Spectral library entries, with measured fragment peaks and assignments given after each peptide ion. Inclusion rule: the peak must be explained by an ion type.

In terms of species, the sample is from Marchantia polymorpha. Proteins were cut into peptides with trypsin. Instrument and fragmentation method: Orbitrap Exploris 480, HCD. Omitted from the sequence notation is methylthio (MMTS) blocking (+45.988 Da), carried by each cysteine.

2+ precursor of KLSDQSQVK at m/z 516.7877
1. 129.102|100 (y1-H2O)
2. 791.388|42 (y7)
3. 904.470|17 (y8)
4. 589.327|13 (y5)
5. 130.086|11 (y1-NH3)
6. 704.357|11 (y6)
7. 147.112|8 (y1)
8. 886.461|8 (b8)
9. 224.175|7 (b2-H2O)
10. 508.277|7 (parent-NH3 2+)
Confidence in the match: almost certain

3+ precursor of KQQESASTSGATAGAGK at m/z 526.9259
1. 632.337|100 (y8)
2. 719.367|56 (y9)
3. 332.193|53 (y4)
4. 129.102|41 (y1-H2O)
5. 504.277|38 (y6)
6. 672.330|37 (b6)
7. 575.313|37 (y7)
8. 171.076|35 (int. ST-H2O)
9. 741.352|30 (b7-H2O)
10. 583.282|29 (b5-H2O)
11. 275.171|23 (y3)
12. 601.293|21 (b5)
13. 403.230|19 (y5)
14. 204.134|19 (y2)
15. 514.259|18 (b4)
16. 161.091|18 (int. ST-CO)
17. 145.061|18 (int. SG)
18. 654.325|17 (b6-H2O)
19. 189.087|13 (int. ST)
20. 301.151|12 (b5 2+)
Confidence in the match: almost certain

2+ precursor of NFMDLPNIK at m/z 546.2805
1. 234.123|100 (a2)
2. 471.291|75 (y4)
3. 120.081|72 (immonium F)
4. 830.442|35 (y7)
5. 212.103|34 (int. PN)
6. 699.401|33 (y6)
7. 584.375|28 (y5)
8. 325.186|22 (int. LPN)
9. 129.102|22 (y1-H2O)
10. 147.112|17 (y1)
11. 262.118|16 (b2)
12. 454.265|11 (y4-NH3)
13. 260.196|10 (y2)
14. 130.086|9 (y1-NH3)
15. 245.092|6 (b2-NH3)
16. 440.215|6 (int. DLPN)
17. 247.074|5 (int. MD)
18. 184.108|5 (int. PN-CO)
19. 360.158|5 (int. MDL)
20. 393.157|4 (b3)
Confidence in the match: almost certain